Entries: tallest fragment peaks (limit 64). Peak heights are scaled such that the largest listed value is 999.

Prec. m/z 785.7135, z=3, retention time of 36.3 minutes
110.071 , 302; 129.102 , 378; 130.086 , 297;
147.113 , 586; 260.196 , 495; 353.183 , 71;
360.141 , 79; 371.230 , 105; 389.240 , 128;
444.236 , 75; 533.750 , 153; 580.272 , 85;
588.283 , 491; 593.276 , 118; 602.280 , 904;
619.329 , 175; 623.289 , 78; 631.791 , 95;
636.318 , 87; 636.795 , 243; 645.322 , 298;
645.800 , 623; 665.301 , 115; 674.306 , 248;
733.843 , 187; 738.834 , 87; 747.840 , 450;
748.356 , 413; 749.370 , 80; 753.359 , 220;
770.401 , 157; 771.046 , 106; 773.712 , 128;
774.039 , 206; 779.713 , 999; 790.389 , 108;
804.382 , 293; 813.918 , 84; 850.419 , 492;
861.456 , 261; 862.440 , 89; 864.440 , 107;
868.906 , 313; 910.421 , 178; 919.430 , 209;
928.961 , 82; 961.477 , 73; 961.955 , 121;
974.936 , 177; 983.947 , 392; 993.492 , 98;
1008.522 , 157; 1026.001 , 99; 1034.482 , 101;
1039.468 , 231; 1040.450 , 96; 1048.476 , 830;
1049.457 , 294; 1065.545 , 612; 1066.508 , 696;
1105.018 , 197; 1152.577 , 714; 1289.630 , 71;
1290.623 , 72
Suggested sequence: TWRKYDTDHSGFIETEELK
How sure: 0.99
Calculated monoisotopic mass: 2354.1179 Da; Residues the ladder does not order: T1-R3, K4-D6, T7-D8
Identified fragments: 110.071 is immonium H | 129.102 is y1-H2O | 130.086 is y1-NH3 | 147.113 is y1 | 260.196 is y2 | 360.141 is internal-ETE | 371.230 is y3-H2O | 389.240 is y3 | 444.236 is b3 | 533.750 is b8++ | 593.276 is b9-H2O++ | 602.280 is b9++ | 619.329 is y5 | 636.318 is y11-H2O++ | 636.795 is b10-H2O++ | 645.322 is y11++ | 645.800 is b10++ | 665.301 is b11-H2O++ | 674.306 is b11++ | 738.834 is b12-H2O++ | 747.840 is b12++ | 753.359 is y13++ | 779.713 is p-H2O+++ | 804.382 is b13++ | 850.419 is b6 | 861.456 is y7 | 868.906 is b14++ | 910.421 is b15-H2O++ | 919.430 is b15++ | 974.936 is b16-H2O++ | 983.947 is b16++ | 1008.522 is y8 | 1039.468 is b17-H2O++ | 1048.476 is b17++ | 1065.545 is y9 | 1105.018 is b18++ | 1152.577 is y10 | 1289.630 is y11 | 1290.623 is y11 isotope

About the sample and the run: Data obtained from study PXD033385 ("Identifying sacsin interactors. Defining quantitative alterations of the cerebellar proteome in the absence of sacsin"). The study covers Homo sapiens and Mus musculus. Sample details: strain: C57BL/6; material: cerebellum; genotype: wild type; extract: whole tissue lysate (8 M urea); method: Orbitrap Exploris 480. Cleavage enzyme: trypsin. Peptides were fragmented with HCD.